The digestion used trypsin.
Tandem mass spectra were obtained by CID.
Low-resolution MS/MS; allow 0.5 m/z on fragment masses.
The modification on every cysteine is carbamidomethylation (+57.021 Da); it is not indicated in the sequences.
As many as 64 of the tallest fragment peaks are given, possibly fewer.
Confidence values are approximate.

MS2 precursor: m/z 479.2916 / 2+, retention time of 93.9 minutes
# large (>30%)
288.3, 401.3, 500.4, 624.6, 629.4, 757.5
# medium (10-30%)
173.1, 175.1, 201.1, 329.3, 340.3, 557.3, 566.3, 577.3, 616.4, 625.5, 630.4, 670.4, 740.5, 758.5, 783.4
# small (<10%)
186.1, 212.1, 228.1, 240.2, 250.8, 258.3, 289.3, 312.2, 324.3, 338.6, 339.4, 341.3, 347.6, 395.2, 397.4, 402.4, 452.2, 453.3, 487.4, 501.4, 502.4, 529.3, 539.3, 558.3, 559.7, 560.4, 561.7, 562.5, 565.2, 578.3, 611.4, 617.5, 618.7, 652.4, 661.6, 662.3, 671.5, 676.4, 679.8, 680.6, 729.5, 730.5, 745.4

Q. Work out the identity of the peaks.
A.
173.1 a(2)
175.1 y(1)
201.1 b(2)
288.3 y(2)
312.2 b(3)-NH3
329.3 b(3)
401.3 y(3)
402.4 y(3) M+1
500.4 y(4)
501.4 y(4) M+1
529.3 a(5)
539.3 b(5)-H2O
557.3 b(5)
558.3 b(5) M+1
611.4 y(5)-H2O
629.4 y(5)
630.4 y(5) M+1
652.4 b(6)-H2O
670.4 b(6)
671.5 b(6) M+1
740.5 y(6)-NH3
757.5 y(6)
758.5 y(6) M+1
783.4 b(7)

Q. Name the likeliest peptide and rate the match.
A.
#1 SLQEVLLR | 99%